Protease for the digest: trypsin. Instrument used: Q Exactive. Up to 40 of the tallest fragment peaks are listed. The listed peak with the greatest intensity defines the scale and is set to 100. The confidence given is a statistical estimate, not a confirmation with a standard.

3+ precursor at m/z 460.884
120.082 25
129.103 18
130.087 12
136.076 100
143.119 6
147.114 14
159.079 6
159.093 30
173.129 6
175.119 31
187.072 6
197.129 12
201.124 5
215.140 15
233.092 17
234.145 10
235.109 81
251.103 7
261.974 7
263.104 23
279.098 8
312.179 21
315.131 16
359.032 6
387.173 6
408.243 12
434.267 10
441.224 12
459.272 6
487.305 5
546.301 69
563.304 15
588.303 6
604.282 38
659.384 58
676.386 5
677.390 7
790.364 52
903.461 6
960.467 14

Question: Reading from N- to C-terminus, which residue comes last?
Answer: Arginine, symbol R.

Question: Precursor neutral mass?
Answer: The m/z less the proton mass (1.00728), all multiplied by 3, is 1379.630 Da.

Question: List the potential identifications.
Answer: YDAAGIWYEHR (confident, 99%)

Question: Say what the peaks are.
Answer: 175.119: y(1), 312.179: y(2), 441.224: y(3), 604.282: y(4), 790.364: y(5), 903.461: y(6), 960.467: y(7), 279.098: b(2), 387.173: y(5)-NH3++, 251.103: a(2), 187.072: int(DA), 315.131: int(DAAG), 136.076: imm. Y, 159.093: imm. W